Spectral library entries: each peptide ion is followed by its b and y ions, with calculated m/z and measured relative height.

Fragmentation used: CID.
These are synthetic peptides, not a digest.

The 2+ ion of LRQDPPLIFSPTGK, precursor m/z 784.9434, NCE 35
270.192, 30 "b2" | 398.251, 20 "b3" | 402.235, 80 "y4" | 489.267, 70 "y5"
513.278, 1000 "b4" | 636.335, 70 "y6" | 711.891, 30 "b13^2" | 728.401, 10 "y13^2"
749.419, 60 "y7" | 820.468, 50 "b7" | 933.552, 100 "b8" | 959.556, 20 "y9"
1056.609, 980 "y10" | 1080.620, 100 "b9" | 1167.652, 90 "b10" | 1365.753, 10 "b12"
1422.774, 10 "b13"

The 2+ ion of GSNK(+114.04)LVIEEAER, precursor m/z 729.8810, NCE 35
304.162, 60 "y2" | 357.201, 40 "b6^2" | 375.199, 130 "y3" | 501.242, 160 "b4"
504.241, 270 "y4" | 578.304, 20 "b10^2" | 600.833, 210 "y9^2" | 614.326, 290 "b5"
633.284, 690 "y5" | 642.825, 10 "b11^2" | 657.854, 260 "y10^2" | 701.370, 60 "y11^2"
713.394, 480 "b6" | 746.368, 1000 "y6" | 826.478, 360 "b7" | 845.436, 800 "y7"
955.521, 140 "b8" | 958.520, 530 "y8" | 1084.563, 70 "b9" | 1155.600, 60 "b10"
1200.658, 40 "y9" | 1284.643, 60 "b11"

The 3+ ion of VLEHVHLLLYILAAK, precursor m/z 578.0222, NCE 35
213.160, 30 "b2" | 289.187, 30 "y3" | 339.713, 10 "y6^2" | 358.198, 80 "b6^2"
396.255, 10 "y7^2" | 402.271, 60 "y4" | 414.740, 360 "b7^2" | 471.282, 510 "b8^2"
479.261, 30 "b4" | 509.339, 20 "y9^2" | 515.355, 120 "y5" | 527.824, 360 "b9^2"
609.356, 170 "b10^2" | 627.403, 80 "y11^2" | 665.898, 50 "b11^2" | 678.419, 390 "y6"
695.932, 90 "y12^2" | 715.389, 170 "b6" | 722.440, 70 "b12^2" | 757.958, 30 "b13^2"
760.453, 1000 "y13^2" | 791.503, 460 "y7" | 793.477, 20 "b14^2" | 816.995, 310 "y14^2"
828.473, 100 "b7" | 904.587, 190 "y8" | 941.557, 50 "b8" | 1017.671, 40 "y9"
1054.641, 20 "b9" | 1154.730, 30 "y10"

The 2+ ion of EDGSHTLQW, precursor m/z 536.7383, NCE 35
205.097, 720 "y1" | 245.077, 20 "b2" | 333.156, 150 "y2" | 342.677, 10 "y5^2"
370.664, 20 "b7^2" | 386.193, 40 "y6^2" | 414.704, 110 "y7^2" | 434.693, 460 "b8^2"
446.240, 30 "y3" | 526.189, 40 "b5" | 547.287, 20 "y4" | 627.237, 30 "b6"
684.346, 20 "y5" | 740.321, 160 "b7" | 771.378, 20 "y6" | 828.400, 50 "y7"
868.380, 1000 "b8"

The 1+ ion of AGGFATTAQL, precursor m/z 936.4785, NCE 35
331.198, 10 "y3" | 333.156, 10 "b4" | 404.193, 50 "b5" | 432.245, 40 "y4"
505.241, 80 "b6" | 533.293, 140 "y5" | 604.330, 80 "y6" | 606.288, 150 "b7"
677.325, 450 "b8" | 751.398, 60 "y7" | 805.384, 1000 "b9" | 808.420, 120 "y8"
865.441, 30 "y9"

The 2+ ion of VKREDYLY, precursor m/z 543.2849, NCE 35
182.081, 60 "y1" | 295.165, 50 "y2" | 384.272, 20 "b3" | 396.206, 30 "b6^2"
429.703, 40 "y6^2" | 452.748, 1000 "b7^2" | 458.229, 20 "y3" | 493.751, 20 "y7^2"
513.314, 10 "b4" | 628.341, 110 "b5" | 791.405, 90 "b6" | 858.399, 30 "y6"
904.489, 140 "b7"

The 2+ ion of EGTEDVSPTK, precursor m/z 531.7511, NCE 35
248.160, 30 "y2" | 345.213, 530 "y3" | 417.162, 10 "b4" | 432.245, 1000 "y4"
438.719, 60 "y8^2" | 631.257, 30 "b6" | 646.341, 260 "y6" | 718.289, 30 "b7"
775.383, 70 "y7" | 876.431, 20 "y8"

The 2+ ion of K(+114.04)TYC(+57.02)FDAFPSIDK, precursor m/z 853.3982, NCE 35
262.140, 50 "y2" | 344.193, 110 "b2" | 375.224, 30 "y3" | 462.256, 70 "y4"
507.256, 100 "b3" | 559.309, 1000 "y5" | 667.287, 90 "b4" | 706.377, 280 "y6"
722.832, 10 "b11^2" | 777.414, 290 "y7" | 780.345, 20 "b12^2" | 814.355, 130 "b5"
892.441, 200 "y8" | 929.382, 190 "b6" | 1000.419, 190 "b7" | 1039.510, 220 "y9"
1147.488, 790 "b8" | 1199.540, 300 "y10" | 1244.541, 30 "b9" | 1331.573, 30 "b10"
1362.604, 460 "y11" | 1444.657, 100 "b11" | 1463.651, 70 "y12" | 1559.683, 60 "b12"